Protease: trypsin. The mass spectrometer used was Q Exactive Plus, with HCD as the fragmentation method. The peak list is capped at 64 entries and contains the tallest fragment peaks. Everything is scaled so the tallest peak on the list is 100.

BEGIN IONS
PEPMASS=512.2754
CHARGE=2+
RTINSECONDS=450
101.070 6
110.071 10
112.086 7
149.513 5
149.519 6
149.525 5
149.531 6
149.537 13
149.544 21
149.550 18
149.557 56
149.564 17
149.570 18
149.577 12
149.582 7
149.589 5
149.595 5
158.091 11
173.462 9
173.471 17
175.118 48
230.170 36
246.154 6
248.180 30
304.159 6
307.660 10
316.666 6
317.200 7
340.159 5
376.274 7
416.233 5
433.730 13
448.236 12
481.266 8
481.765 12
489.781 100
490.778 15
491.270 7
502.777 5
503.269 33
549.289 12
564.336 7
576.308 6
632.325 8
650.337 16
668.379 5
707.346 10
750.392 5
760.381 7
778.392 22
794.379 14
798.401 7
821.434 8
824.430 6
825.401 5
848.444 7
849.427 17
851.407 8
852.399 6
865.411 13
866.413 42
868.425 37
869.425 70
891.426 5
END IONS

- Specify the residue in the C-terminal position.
  It is arginine (R).

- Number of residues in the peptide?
  Residue count: 7.

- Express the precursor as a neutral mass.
  The expression (m/z − 1.00728) × 2 evaluates to 1022.536 Da.

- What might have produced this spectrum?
  [TMT6plex]-SMTTQAR (confidence 98%)

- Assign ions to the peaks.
  Q immonium (101.070); R-NH3 immonium (112.086); y(1)-NH3 (158.091); y(1) (175.118); tag ion (230.170); y(2) (246.154); b(1) (317.200); b(2) (448.236); precursor-H2O++ (503.269); b(3) (549.289); y(5) (576.308); b(4)-H2O (632.325); b(4) (650.337); y(6) (707.346); a(5) (750.392); b(5)-H2O (760.381); b(5) (778.392); a(6) (821.434); b(6) (849.427)

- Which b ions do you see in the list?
  b1, b2, b3, b4, b5 and b6.